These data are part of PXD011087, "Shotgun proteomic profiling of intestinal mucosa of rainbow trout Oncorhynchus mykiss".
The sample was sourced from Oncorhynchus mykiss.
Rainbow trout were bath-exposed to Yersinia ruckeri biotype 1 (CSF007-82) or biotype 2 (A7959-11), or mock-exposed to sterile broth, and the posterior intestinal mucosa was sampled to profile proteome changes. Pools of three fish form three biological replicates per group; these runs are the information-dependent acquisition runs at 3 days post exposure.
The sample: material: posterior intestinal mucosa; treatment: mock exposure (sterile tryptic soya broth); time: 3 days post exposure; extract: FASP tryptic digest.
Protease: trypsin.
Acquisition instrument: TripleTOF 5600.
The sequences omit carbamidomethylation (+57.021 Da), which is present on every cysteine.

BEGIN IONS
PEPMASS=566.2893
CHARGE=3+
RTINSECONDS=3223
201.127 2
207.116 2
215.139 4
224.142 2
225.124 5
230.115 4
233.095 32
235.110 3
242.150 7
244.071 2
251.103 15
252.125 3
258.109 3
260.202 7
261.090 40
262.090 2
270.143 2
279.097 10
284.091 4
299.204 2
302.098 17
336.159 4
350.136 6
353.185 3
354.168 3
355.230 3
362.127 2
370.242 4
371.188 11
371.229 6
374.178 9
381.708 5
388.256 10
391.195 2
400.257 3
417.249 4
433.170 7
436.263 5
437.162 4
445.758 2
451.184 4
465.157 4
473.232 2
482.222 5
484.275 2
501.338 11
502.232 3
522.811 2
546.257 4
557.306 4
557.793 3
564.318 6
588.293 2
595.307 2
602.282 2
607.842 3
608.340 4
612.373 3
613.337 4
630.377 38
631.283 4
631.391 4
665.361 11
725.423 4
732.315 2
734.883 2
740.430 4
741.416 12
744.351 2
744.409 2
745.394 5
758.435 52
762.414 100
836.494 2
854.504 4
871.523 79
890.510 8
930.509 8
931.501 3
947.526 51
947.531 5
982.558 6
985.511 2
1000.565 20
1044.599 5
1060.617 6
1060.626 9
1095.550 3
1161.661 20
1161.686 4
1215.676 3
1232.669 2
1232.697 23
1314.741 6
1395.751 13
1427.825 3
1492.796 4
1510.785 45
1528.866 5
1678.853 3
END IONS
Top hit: GEDYATLGKPTFLER
Est. probability: 99%
Chemical formula: C76H117N19O25
Calculated mass: 1695.8468 Da
Share of listed intensity explained: 34%
Backbone bonds with an ion: 11 of 14
Ions assigned: b3-H2O (284.091), b3 (302.098), int. DYA (350.136), y6 2+ (381.708), int. TLGK (400.257), y3 (417.249), y7 2+ (445.758), int. DYAT (451.184), b4 (465.157), y4 (564.318), y11-H2O 2+ (607.842), y11-NH3 2+ (608.340), y5 (665.361), b7-H2O (732.315), y6-H2O (744.409), y6-NH3 (745.394), y6 (762.414), y7 (890.510), y8-NH3 (930.509), y8 (947.531), y9 (1060.617), y10 (1161.661), y11-NH3 (1215.676), y11 (1232.697), y12 (1395.751), y13 (1510.785)